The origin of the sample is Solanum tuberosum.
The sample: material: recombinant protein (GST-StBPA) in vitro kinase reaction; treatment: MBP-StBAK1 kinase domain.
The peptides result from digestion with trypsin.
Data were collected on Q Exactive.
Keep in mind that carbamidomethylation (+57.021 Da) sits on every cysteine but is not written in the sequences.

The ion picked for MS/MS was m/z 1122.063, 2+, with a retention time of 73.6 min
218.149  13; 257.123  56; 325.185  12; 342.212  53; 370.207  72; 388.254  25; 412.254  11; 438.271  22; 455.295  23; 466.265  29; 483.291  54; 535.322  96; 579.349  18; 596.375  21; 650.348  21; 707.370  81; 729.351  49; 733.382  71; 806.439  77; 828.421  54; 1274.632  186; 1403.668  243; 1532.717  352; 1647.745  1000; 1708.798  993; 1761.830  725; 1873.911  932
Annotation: [(218.149, "y2 +AK"), (388.254, "y4 +GL"), (535.322, "y5 +F"), (650.348, "y6 +D"), (707.370, "y7 +G"), (806.439, "y8 +V"), (1274.632, "y12"), (1403.668, "y13 +E"), (1532.717, "y14 +E"), (1647.745, "y15 +D"), (1873.911, "y17 +LL"), (257.123, "b3 +AAN"), (370.207, "b4 +I"), (483.291, "b5 +L"), (596.375, "b6 +L"), (1708.798, "b16"), (466.265, "b5-NH3"), (579.349, "b6-NH3"), (342.212, "a4"), (455.295, "a5"), (412.254, "int. ANIL")]
Suggested sequence: AANILLDEEFEAVVGDFGLAK + a sodium ion in place of a proton (+21.982 Da) (site open) [good]
Measured neutral mass: 2242.111 Da